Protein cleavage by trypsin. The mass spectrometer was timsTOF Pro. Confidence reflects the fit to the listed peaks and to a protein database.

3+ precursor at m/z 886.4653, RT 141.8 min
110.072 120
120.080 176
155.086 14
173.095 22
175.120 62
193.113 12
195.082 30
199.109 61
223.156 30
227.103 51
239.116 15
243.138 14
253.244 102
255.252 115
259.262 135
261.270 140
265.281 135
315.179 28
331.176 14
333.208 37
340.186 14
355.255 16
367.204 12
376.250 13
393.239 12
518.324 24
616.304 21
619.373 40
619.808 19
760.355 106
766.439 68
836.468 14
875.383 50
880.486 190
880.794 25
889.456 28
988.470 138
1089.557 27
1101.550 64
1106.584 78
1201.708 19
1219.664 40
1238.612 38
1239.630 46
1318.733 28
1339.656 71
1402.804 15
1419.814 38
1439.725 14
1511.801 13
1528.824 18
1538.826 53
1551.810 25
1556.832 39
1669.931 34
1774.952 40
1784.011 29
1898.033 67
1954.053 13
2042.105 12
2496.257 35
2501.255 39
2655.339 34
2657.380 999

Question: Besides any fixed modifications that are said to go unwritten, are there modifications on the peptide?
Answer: Yes - a TMTpro tag on the N-terminus.

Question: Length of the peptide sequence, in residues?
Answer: 22 residues.

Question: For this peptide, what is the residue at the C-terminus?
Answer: Arginine, written R.

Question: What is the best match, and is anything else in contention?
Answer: [TMTpro]-AAATFNPELVTHILDGSPENTR (0.99)

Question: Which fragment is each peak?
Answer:
ion	m/z
imm(H)	110.07
imm(F)	120.08
y1	175.12
int(PE-CO)	199.11
int(PE)	227.10
int(PEL)	340.19
b1	376.25
b3	518.32
y5	616.30
b4	619.37
y11++	619.81
y7	760.36
b5	766.44
y8	875.38
b6	880.49
prec-NH3+++	880.79
y16++	889.46
y9	988.47
b8-NH3	1089.56
y10	1101.55
b8	1106.58
b9	1219.66
y11	1238.61
b10	1318.73
y12	1339.66
b12-H2O	1538.83
y14	1551.81
b12	1556.83
b13	1669.93
b15	1898.03
b17	2042.11
prec	2657.38

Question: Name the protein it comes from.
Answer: Acyl-coenzyme A oxidase (Acox1, A0A8C2MAW5), residues 10 to 31.

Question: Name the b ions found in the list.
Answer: b1, b3, b4, b5, b6, b8, b9, b10, b12, b13, b15 and b17.

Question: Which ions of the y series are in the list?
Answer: y1, y5, y7, y8, y9, y10, y11, y12, y14 and y16.